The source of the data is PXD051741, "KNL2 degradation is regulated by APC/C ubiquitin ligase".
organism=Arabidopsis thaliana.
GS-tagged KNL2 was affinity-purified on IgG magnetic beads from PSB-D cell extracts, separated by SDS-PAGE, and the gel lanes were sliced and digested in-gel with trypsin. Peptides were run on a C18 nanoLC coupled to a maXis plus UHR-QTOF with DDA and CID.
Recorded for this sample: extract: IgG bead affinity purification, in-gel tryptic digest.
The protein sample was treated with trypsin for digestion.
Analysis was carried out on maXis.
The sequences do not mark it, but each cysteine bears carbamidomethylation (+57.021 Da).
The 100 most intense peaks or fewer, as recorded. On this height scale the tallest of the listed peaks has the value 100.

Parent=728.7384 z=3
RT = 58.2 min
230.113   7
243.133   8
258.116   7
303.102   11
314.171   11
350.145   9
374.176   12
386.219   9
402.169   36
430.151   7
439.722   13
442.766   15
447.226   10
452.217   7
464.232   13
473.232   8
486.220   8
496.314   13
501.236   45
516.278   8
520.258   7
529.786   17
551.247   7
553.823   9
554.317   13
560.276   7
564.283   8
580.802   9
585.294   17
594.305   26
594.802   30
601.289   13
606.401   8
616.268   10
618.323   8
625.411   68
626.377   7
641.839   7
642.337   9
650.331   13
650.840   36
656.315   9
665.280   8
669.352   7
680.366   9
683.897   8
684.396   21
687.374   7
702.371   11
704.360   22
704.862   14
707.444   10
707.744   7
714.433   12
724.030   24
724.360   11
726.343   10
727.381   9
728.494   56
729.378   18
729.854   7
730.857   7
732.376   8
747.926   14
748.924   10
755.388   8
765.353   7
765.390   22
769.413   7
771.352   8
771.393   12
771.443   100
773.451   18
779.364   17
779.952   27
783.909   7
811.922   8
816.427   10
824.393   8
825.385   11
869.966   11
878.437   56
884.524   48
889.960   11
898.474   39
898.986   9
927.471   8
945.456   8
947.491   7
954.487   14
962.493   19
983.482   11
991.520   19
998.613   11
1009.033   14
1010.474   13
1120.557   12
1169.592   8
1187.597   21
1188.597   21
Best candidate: EELNKPAYLEILM[Oxidation]PPLVAK (probable, 90%)
Chemical formula: C101H166N22O29S
Theoretical neutral mass: 2183.1912 Da
Precursor mass error: +1.0 ppm
Share of listed intensity explained: 29%
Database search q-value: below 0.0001
Fragment ions:
  386.22 y7^2
  442.77 y8^2
  464.23 b8-18^2
  473.23 b8^2
  486.22 b4
  529.79 b9^2
  585.29 b10-18^2
  594.31 b10^2
  594.80 b10^2+i
  641.84 b11-18^2
  642.34 b11-17^2
  650.84 b11^2
  707.44 y7-64
  765.39 b7-17
  771.44 y7
  884.52 y8
  927.47 b8-18
  945.46 b8
  1169.59 b10-18
  1187.60 b10
  1188.60 b10+i